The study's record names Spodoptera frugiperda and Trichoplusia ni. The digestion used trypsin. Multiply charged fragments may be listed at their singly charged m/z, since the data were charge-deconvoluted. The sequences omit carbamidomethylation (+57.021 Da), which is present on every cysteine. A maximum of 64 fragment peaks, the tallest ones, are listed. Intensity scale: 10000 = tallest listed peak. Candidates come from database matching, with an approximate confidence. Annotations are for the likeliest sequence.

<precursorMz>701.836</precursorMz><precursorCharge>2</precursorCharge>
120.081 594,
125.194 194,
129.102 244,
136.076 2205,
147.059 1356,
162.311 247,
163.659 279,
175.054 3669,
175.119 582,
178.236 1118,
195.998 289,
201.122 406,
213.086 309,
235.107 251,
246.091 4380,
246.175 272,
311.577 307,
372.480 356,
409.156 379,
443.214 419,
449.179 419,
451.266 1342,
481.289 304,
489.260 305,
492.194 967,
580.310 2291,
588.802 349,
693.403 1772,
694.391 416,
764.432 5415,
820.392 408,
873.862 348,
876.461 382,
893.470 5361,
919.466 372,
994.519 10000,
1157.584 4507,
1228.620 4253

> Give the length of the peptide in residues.
The peptide is 11 residues long.

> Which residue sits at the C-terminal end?
R = arginine.

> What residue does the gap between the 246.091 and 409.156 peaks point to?
The step is 163.065; tyrosine (Y) has residue mass 163.063 and matches it.

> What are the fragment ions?
175.119 [y1 +R]; 451.266 [y3 +YL]; 580.310 [y4 +E]; 764.432 [y6 +AI]; 893.470 [y7 +E]; 994.519 [y8 +T]; 1157.584 [y9 +Y]; 1228.620 [y10 +A]; 175.054 [b1 +[+43.0058]-M]; 246.091 [b2 +A]; 409.156 [b3 +Y]; 492.194 [b4-H2O]; 147.059 [a1]; 235.107 [internal-AY]; 443.214 [internal-EAIE]; 136.076 [imm Y]

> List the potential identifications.
[+43.0058]-MAYTEAIEYLR
Confidence in the match: 0.90

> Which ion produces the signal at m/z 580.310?
m/z: 580.310 | Ion: y4 | Description: the last 4 residues (EYLR), charge 1+